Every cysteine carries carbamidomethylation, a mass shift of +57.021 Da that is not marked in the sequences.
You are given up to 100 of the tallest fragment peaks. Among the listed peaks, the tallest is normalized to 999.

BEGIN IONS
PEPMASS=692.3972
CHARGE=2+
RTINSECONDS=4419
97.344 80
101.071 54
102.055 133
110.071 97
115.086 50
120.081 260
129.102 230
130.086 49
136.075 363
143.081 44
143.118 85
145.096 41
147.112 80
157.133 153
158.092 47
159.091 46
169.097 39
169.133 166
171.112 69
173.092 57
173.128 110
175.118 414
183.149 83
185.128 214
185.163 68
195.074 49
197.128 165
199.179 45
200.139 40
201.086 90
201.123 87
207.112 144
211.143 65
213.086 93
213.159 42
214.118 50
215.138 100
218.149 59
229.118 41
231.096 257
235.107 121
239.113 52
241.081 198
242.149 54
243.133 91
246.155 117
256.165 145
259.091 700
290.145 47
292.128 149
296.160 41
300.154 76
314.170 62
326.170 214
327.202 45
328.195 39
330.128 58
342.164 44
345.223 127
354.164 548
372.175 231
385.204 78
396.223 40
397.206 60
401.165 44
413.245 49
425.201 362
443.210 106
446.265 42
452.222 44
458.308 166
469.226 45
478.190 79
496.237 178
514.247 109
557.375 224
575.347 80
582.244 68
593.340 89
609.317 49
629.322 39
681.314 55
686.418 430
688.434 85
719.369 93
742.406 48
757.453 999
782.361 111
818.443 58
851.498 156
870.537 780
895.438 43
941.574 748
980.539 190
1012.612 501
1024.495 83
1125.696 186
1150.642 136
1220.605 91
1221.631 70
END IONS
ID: EELAALAEVIVAR
Posterior probability: 99%
PTMs: none | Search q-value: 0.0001 | Precursor neutral mass: 1382.780 Da
Peak labels:
y1: 175.118
y2: 246.155
y3: 345.223
y4: 458.308
y5: 557.375
y6: 686.418
y7: 757.453
y8: 870.537
y9: 941.574
y10: 1012.612
y11: 1125.696
b2: 259.091
b3: 372.175
b4: 443.210
b5: 514.247
y1-NH3: 158.092
y3-NH3: 328.195
b2-H2O: 241.081
b3-H2O: 354.164
b4-H2O: 425.201
b5-H2O: 496.237
b6-H2O: 609.317
a1: 102.055
a2: 231.096
internal AA-CO: 115.086
internal AA: 143.081
internal VA-CO: 143.118
internal LA-CO: 157.133
internal VA: 171.112
internal AE-CO: 173.092
internal LA: 185.128
internal VI-CO: 185.163
internal AE: 201.086
internal EV-CO: 201.123
internal VI: 213.159
internal EL-CO: 215.138
internal EV: 229.118
internal EL: 243.133
internal LAA: 256.165
internal ELA-H2O: 296.160
internal AEV: 300.154
internal ELA: 314.170
internal AALA: 327.202
internal ELAA: 385.204
Another precursor seems to contribute: YAGLEYITSLVR (2+, m/z 692.88): b2 235.107, b3 292.128, y5 575.347, y6 688.434, y7 851.498, y8 980.539, y10 1150.642

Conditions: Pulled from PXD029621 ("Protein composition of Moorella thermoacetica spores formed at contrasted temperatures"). Source organism: Moorella thermoacetica ATCC 39073. Recorded for this sample: strain: ATCC 39073; material: spores; treatment: sporulation at 55 °C; medium: meat liver agar; extract: total spore protein extract. Proteins were digested with trypsin. Peptides were fragmented with HCD and the spectra were recorded on Exactive Plus.